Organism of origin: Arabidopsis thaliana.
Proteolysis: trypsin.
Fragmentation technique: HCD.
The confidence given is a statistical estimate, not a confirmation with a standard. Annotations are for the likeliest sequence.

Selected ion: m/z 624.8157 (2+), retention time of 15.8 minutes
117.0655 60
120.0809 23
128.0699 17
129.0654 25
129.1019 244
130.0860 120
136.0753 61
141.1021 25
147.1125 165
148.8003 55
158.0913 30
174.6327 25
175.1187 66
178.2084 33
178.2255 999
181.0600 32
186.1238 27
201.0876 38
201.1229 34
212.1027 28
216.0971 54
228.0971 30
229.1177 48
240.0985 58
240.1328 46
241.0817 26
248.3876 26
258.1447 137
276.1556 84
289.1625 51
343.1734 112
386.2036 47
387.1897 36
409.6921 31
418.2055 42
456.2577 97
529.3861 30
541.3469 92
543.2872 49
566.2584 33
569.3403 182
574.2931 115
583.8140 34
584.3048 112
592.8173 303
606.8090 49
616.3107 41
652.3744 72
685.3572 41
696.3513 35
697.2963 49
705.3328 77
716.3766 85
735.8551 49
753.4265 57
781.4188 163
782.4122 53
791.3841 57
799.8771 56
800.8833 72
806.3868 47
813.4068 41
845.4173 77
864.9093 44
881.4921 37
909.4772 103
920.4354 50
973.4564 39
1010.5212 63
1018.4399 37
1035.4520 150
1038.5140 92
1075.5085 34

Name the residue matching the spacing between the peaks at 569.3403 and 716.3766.
Peak-to-peak difference 147.0363; matches methionine (M) with oxidation, residue mass 147.0354.

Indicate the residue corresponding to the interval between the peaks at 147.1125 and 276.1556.
The step is 129.0431; glutamate (E) has residue mass 129.0426 and matches it.

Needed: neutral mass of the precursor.
Neutral mass = 2 × (m/z − 1.00728) = 1247.617 Da.

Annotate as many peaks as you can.
147.1125	y(1)
276.1556	y(2)
343.1734	b(3)
456.2577	b(4)
569.3403	b(5)
716.3766	b(6)
845.4173	b(7)
129.1019	y(1)-H2O
130.0860	y(1)-NH3
258.1447	y(2)-H2O
386.2036	y(3)-H2O
387.1897	y(3)-NH3
1075.5085	y(9)-NH3
652.3744	b(6)-CH4SO
781.4188	b(7)-CH4SO
909.4772	b(8)-CH4SO
541.3469	a(5)
592.8173	precursor-CH4SO++
616.3107	precursor-NH3++

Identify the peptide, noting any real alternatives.
RADIIM[Oxidation]EQEK
How sure: 0.99

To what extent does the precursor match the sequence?
The calculated value is m/z 624.8163, and the resulting error is -0.9 ppm.

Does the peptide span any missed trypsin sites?
1, after R1.

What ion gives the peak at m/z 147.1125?
The peak at m/z 147.1125 is y(1): the last residue (K), charge 1+.